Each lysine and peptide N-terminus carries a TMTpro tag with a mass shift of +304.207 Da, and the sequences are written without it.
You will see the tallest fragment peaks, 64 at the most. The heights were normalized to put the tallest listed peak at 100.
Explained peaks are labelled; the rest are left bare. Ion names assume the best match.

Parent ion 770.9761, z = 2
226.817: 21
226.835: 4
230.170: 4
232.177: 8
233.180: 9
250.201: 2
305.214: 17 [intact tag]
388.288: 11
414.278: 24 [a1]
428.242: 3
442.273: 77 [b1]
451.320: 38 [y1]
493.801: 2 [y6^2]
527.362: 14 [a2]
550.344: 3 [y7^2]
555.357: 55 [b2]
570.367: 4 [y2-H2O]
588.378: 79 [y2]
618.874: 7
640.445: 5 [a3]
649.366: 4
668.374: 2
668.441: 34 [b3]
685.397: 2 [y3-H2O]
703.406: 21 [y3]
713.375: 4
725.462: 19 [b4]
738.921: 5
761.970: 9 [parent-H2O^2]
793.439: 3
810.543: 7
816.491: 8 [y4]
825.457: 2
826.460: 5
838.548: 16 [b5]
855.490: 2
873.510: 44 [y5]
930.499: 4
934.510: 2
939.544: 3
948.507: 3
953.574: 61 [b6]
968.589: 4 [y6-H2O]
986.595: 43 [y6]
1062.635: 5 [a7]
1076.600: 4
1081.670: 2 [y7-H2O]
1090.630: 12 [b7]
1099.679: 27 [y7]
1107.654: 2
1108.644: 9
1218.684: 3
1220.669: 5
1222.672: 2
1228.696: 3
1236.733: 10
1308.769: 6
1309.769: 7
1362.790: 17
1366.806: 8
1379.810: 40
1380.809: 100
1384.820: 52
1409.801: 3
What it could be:
* HILGLDHK [secure]
Modifications: only the fixed ones
Precursor error: -0.4 ppm
Bonds covered: 7 of 7
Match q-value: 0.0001
Observed mass: 1539.938 Da

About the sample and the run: The protein sample was treated with trypsin for digestion. MS/MS acquired on Orbitrap Fusion Lumos.